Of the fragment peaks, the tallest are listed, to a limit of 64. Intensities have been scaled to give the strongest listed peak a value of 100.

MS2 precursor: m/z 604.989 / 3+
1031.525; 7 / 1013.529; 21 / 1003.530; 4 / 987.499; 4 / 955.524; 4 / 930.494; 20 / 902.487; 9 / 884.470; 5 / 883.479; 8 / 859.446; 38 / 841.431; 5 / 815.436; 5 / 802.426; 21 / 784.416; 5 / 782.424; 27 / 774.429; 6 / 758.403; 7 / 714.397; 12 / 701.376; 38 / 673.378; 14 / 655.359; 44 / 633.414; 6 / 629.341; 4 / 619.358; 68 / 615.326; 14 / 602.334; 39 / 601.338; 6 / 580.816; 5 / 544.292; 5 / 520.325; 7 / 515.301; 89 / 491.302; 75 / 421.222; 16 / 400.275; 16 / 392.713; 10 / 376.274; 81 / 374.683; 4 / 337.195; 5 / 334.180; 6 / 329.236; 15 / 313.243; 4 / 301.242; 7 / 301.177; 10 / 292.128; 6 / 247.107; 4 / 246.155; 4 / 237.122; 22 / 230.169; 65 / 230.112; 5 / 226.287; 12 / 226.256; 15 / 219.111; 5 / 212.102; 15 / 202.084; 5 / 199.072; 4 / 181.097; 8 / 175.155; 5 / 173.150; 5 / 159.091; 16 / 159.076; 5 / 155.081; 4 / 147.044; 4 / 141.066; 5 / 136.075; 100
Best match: (+229.16)-VADWTGATYQDK(+229.16)
Match confidence: almost certain
Mods: a TMT 6/10/11-plex tag on the N-terminus and a TMT 6/10/11-plex tag on K12
Chemical formula: C76[13C]8H127N17[15N]2O25
Calculated mass: 1811.9460 Da
Explained intensity: 75%
Organism: Homo sapiens
Measured neutral mass: 1811.945 Da
Annotated peaks: 136.075 imm(Y), 141.066 internal TG-H2O, 159.076 internal TG, 159.091 imm(W), 212.102 internal TGA-H2O, 230.112 internal TGA, 230.169 tag ion, 246.155 y2++, 292.128 internal YQ, 301.177 y3-H2O++, 301.242 a1+, 329.236 b1+, 376.274 y1+, 400.275 b2+, 491.302 y2+, 515.301 b3+, 602.334 y3-NH3+, 619.358 y3+, 701.376 b4+, 774.429 a5+, 782.424 y4+, 784.416 b5-H2O+, 802.426 b5+, 841.431 b6-H2O+, 859.446 b6+, 883.479 y5+, 902.487 a7+, 930.494 b7+, 1003.530 a8+, 1013.529 b8-H2O+, 1031.525 b8+

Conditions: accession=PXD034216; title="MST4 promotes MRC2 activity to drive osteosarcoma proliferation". The sample derives from Homo sapiens. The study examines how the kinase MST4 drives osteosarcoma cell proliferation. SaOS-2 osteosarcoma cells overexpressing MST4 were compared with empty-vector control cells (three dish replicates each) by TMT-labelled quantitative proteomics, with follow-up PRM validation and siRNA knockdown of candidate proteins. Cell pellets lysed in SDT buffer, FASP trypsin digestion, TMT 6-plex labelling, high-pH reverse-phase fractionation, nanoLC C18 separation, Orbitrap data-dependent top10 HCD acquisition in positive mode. Recorded for this sample: strain: SaOS-2; material: osteosarcoma cells; tmt mix: MST4 overexpression and empty vector control, three replicates each. Digestion: trypsin. Instrument and fragmentation method: Orbitrap Fusion, HCD.